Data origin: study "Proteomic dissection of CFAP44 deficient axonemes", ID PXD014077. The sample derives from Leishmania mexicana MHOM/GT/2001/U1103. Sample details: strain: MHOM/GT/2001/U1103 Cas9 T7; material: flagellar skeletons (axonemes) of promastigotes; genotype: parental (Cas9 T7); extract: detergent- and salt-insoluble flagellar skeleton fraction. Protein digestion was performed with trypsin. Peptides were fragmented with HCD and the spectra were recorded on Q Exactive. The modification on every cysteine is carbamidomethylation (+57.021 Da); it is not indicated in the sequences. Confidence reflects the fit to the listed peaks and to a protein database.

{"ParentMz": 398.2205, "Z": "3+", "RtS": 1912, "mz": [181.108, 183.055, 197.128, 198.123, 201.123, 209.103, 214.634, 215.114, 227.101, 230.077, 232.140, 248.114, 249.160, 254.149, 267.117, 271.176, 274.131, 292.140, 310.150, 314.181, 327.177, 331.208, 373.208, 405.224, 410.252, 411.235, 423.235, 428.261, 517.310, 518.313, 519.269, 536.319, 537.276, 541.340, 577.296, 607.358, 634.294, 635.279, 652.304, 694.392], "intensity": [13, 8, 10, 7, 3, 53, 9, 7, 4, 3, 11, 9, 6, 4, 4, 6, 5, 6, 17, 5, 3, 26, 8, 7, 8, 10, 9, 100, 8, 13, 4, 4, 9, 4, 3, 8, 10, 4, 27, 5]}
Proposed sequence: HATINDLPVGR
Est. probability: 0.99
Theoretical neutral mass: 1191.6360 Da
Precursor error: +3.1 ppm
Explained intensity: 79%
Taxon: Leishmania mexicana
Neutral mass: 1191.640 Da
Order not shown by the fragments: H1-A2, G10-R11
Annotated peaks: 181.11 [a(2)], 197.13 [int(PV)], 209.10 [b(2)], 214.63 [y(4)++], 215.11 [y(2)-NH3], 230.08 [int(ND)], 232.14 [y(2)], 254.15 [int(PVG)], 271.18 [y(5)++], 292.14 [b(3)-H2O], 310.15 [b(3)], 314.18 [y(3)-NH3], 331.21 [y(3)], 405.22 [b(4)-H2O], 410.25 [y(4)-H2O], 411.24 [y(4)-NH3], 423.24 [b(4)], 428.26 [y(4)], 519.27 [b(5)-H2O], 537.28 [b(5)], 541.34 [y(5)], 634.29 [b(6)-H2O], 635.28 [b(6)-NH3], 652.30 [b(6)]